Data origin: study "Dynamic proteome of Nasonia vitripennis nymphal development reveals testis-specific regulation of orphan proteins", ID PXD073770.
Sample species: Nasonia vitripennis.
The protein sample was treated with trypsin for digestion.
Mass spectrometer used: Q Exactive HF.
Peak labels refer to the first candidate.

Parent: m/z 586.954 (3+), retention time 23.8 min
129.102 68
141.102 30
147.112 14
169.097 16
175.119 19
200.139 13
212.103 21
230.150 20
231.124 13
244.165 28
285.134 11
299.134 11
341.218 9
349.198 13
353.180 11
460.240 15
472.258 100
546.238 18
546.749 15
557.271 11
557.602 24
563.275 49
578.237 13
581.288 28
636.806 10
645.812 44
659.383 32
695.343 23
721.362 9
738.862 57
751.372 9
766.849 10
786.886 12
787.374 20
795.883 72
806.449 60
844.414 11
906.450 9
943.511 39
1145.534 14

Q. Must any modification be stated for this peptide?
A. None to report.

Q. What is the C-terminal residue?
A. Residue: lysine (K).

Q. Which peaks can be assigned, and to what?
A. y1 +K (147.112), y2 +P (244.165), y4 +ES (460.240), y10²⁺ (581.288), y11²⁺ +E (645.812), y12²⁺ +V (695.343), y13²⁺ +S (738.862), y14²⁺ +N (795.883), y15²⁺ +P (844.414), y15³⁺ (563.275), b2 +AP (169.097), y1-H2O (129.102), y11-H2O²⁺ (636.806), y14-H2O²⁺ (786.886), y14-NH3²⁺ (787.374), a2 (141.102), internal PNS (299.134)

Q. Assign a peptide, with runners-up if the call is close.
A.
#1 APNSVETETVRDESPK [confident]